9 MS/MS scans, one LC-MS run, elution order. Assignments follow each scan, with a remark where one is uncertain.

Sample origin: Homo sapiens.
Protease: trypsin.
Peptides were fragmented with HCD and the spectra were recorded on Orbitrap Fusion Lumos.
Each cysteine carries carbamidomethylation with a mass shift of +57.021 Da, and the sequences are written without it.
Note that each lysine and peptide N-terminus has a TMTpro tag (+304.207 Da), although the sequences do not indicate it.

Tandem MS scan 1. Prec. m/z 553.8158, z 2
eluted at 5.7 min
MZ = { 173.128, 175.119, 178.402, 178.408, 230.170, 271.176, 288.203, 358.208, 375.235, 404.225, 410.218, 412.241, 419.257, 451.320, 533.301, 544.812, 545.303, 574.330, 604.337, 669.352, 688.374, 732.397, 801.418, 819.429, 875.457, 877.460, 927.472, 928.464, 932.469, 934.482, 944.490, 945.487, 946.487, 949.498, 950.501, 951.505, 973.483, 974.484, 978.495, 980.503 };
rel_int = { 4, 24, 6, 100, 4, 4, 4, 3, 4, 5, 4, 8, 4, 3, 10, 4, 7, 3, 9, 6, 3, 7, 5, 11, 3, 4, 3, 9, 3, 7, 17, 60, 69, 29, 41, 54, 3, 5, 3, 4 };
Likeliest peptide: NNAQSIR (almost certain)
Molecular formula: C39[13C]7H80N14[15N]2O15
Species: Homo sapiens
Labelled peaks:
y1: 175.119
y2-NH3: 271.176
y2: 288.203
y3-NH3: 358.208
y3: 375.235
b1: 419.257
b2: 533.301
parent-H2O^2: 544.812
parent-NH3^2: 545.303
y5: 574.330
b3: 604.337
y6: 688.374
b4: 732.397
b5-H2O: 801.418
b5: 819.429

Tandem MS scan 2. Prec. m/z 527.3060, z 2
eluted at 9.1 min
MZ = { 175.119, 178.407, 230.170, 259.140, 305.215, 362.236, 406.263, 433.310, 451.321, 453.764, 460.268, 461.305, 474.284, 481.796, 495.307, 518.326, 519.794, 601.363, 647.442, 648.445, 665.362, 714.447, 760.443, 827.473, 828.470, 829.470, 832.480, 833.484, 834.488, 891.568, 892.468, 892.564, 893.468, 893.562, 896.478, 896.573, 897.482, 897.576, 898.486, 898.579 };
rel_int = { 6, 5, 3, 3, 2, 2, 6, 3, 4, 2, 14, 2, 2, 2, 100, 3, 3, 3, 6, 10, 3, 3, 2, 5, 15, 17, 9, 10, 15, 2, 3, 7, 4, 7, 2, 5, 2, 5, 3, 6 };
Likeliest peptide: GVGM[Oxidation]LTR (highly likely)
Molecular formula: C38[13C]7H81N11[15N]2O13S
Species: Homo sapiens
Labelled peaks:
y1: 175.119
y2-NH3: 259.140
whole tag: 305.215
b1: 362.236
a2: 433.310
b2: 461.305
parent-CH4SO^2: 495.307
b3: 518.326
b4-CH4SO: 601.363
b4: 665.362
b5-CH4SO: 714.447
b5-H2O: 760.443

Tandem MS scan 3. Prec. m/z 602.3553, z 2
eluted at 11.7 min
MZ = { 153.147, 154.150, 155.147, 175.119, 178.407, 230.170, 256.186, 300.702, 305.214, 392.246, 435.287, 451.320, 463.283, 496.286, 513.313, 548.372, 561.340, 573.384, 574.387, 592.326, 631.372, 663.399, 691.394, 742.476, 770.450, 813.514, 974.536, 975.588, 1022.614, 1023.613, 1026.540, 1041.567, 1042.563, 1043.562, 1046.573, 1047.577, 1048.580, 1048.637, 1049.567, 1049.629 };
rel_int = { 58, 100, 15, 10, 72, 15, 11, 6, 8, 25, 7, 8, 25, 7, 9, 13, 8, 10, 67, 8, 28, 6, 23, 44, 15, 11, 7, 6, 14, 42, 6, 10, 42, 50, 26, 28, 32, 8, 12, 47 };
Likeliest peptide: ETGVPIAGR (highly likely)
Molecular formula: C46[13C]7H91N13[15N]2O16
Species: Homo sapiens
Labelled peaks:
y1: 175.119
whole tag: 305.214
y5-NH3: 496.286
y5: 513.313
b3: 592.326
a4: 663.399
b4: 691.394
y8: 770.450

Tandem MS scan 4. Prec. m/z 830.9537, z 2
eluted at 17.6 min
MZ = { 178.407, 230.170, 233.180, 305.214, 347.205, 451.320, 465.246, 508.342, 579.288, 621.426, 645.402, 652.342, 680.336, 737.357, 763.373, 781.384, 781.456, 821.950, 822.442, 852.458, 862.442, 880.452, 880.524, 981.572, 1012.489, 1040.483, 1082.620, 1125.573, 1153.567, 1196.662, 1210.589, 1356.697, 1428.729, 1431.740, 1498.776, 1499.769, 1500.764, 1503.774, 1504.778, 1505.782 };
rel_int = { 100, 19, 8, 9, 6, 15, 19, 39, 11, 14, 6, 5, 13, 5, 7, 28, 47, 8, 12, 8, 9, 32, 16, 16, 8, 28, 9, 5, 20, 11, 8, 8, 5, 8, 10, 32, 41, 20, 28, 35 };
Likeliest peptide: CNTTVCLGK (almost certain)
Molecular formula: C57[13C]14H123N15[15N]4O21S2
Species: Homo sapiens
Labelled peaks:
whole tag: 305.214
y1: 451.320
b1: 465.246
y2: 508.342
b2: 579.288
y3: 621.426
a3: 652.342
b3: 680.336
b4-H2O: 763.373
b4: 781.384
y4: 781.456
parent-H2O^2: 821.950
parent-NH3^2: 822.442
a5: 852.458
b5-H2O: 862.442
b5: 880.452
y5: 880.524
y6: 981.572
a6: 1012.489
b6: 1040.483
y7: 1082.620
a7: 1125.573
b7: 1153.567
y8: 1196.662
b8: 1210.589

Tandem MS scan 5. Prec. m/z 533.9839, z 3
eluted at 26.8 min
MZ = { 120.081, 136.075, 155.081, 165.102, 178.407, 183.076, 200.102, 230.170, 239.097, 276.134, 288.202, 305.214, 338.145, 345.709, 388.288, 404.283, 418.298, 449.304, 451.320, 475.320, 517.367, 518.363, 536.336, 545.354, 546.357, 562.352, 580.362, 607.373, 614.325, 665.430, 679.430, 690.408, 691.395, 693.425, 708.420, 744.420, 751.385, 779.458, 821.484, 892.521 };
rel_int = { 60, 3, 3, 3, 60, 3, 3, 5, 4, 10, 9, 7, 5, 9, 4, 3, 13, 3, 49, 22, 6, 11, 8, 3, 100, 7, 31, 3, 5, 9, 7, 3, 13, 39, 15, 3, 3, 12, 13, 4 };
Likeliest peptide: LGAFQAQEK (almost certain)
Molecular formula: C60[13C]14H120N14[15N]4O20
Species: Homo sapiens
Labelled peaks:
immonium F: 120.081
int QA: 200.102
int FQ: 276.134
whole tag: 305.214
y3-H2O^2: 345.709
b1: 418.298
y1: 451.320
b2: 475.320
a3: 518.363
b3: 546.357
y2-H2O: 562.352
y2: 580.362
a4: 665.430
y3-H2O: 690.408
y3-NH3: 691.395
b4: 693.425
y3: 708.420
y4: 779.458
b5: 821.484
b6: 892.521

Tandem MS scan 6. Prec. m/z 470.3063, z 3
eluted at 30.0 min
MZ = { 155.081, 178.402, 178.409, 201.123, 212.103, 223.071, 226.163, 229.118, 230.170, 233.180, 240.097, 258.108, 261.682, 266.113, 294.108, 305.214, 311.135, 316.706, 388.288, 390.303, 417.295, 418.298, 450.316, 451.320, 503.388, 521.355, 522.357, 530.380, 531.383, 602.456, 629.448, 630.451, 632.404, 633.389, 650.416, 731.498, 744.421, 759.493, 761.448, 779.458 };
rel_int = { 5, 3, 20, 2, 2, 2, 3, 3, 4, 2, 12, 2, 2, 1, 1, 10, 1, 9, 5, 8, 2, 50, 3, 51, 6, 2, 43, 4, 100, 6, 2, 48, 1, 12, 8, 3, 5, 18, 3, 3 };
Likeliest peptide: LLVEQAK (almost certain)
Molecular formula: C52[13C]14H115N11[15N]4O17
Species: Homo sapiens
Labelled peaks:
int VE-CO: 201.123
y1^2: 226.163
int VE: 229.118
int EQ-H2O: 240.097
int EQ: 258.108
y2^2: 261.682
whole tag: 305.214
a1: 390.303
b1: 418.298
y1: 451.320
a2: 503.388
y2: 522.357
b2: 531.383
a3: 602.456
b3: 630.451
y3-H2O: 632.404
y3-NH3: 633.389
y3: 650.416
a4: 731.498
b4: 759.493
y4-H2O: 761.448
y4: 779.458

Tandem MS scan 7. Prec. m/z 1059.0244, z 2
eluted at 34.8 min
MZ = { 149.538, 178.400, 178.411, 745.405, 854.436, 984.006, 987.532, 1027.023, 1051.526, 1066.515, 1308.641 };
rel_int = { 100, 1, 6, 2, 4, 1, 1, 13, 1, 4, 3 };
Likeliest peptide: M[Oxidation]ELDLEPDTSYGGTLR (about even)
Labelled peaks:
b4-CH4SO: 745.405
y8: 854.436
b6-CH4SO: 987.532
parent-CH4SO^2: 1027.023
b6: 1051.526
y10: 1066.515
y12: 1308.641

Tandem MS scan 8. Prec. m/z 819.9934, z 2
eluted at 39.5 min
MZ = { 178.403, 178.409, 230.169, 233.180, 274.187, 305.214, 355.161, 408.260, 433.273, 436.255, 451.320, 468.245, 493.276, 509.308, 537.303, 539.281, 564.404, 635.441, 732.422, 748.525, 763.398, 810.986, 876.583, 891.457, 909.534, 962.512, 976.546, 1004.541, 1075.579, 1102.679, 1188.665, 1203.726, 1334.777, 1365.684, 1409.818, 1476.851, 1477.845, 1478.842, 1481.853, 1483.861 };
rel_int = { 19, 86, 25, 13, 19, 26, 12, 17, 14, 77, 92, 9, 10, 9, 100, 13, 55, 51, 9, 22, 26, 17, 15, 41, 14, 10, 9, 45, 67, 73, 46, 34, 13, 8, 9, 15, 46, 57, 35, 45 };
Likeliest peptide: MTPEQLAIK (almost certain)
Molecular formula: C61[13C]14H129N13[15N]4O20S
Species: Homo sapiens
Labelled peaks:
whole tag: 305.214
int PEQ: 355.161
a1: 408.260
b1: 436.255
y1: 451.320
int PEQL: 468.245
a2: 509.308
b2: 537.303
int PEQLA: 539.281
y2: 564.404
y3: 635.441
y4: 748.525
b4: 763.398
parent-H2O^2: 810.986
y5: 876.583
b5: 891.457
a6: 976.546
b6: 1004.541
b7: 1075.579
y7: 1102.679
b8: 1188.665
y8: 1203.726

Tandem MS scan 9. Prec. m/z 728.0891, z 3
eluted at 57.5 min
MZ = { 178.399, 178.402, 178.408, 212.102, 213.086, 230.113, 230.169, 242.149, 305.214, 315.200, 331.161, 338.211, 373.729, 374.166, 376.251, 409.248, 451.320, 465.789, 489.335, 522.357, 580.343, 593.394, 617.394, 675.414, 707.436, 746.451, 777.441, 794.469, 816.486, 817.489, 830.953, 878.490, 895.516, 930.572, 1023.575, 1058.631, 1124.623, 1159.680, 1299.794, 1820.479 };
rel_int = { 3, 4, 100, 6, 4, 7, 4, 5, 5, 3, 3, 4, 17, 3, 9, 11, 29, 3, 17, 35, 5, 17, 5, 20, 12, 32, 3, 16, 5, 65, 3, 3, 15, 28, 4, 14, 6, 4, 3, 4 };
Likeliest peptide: AIWAALQTQTSNAAK (almost certain)
Molecular formula: C85[13C]14H162N22[15N]4O28
Species: Homo sapiens
Labelled peaks:
int QT-H2O: 212.102
int QT: 230.113
int LQ: 242.149
whole tag: 305.214
int TQT: 331.161
int TSNA: 374.166
b1: 376.251
y1: 451.320
b2: 489.335
y2: 522.357
y3: 593.394
b3: 675.414
y4: 707.436
b4: 746.451
y5-NH3: 777.441
y5: 794.469
b5: 817.489
y6-NH3: 878.490
y6: 895.516
b6: 930.572
y7: 1023.575
b7: 1058.631
y8: 1124.623
b8: 1159.680